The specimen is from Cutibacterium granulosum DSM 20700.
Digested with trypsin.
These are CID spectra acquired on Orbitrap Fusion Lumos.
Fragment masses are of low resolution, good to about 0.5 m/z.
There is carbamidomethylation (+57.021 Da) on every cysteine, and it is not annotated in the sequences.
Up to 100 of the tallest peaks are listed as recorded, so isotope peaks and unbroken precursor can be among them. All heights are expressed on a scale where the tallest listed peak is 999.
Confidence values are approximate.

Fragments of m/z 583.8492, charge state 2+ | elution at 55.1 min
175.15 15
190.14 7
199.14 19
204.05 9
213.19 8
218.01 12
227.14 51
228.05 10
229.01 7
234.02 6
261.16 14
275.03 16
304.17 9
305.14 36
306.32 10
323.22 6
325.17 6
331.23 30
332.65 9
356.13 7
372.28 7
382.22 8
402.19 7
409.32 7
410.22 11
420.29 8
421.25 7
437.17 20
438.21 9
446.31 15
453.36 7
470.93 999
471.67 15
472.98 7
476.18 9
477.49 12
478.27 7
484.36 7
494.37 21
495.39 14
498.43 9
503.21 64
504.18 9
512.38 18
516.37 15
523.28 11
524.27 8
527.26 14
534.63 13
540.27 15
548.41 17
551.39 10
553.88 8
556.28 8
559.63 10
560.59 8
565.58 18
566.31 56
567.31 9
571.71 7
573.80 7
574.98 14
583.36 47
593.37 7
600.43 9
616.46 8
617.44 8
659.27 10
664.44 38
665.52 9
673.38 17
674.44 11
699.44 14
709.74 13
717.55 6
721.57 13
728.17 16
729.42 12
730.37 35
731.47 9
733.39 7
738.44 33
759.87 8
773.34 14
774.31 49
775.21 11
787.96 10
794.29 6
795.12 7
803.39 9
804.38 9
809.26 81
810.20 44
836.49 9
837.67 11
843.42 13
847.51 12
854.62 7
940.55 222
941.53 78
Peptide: IIPLGGLGDVGR
Match probability: 99%
Other candidates: -
Modified residues: none
Formula: C52H91N15O15
Monoisotopic mass: 1165.6819 Da
Bond coverage: 5 of 11
Ion assignments:
ion	m/z
b2	227.14
y3	331.23
y10^2+	470.93
b5	494.37
y5	503.21
y5 isotope	504.18
b7	664.44
b7 isotope	665.52
y8	730.37
y8 isotope	731.47
y10	940.55
y10 isotope	941.53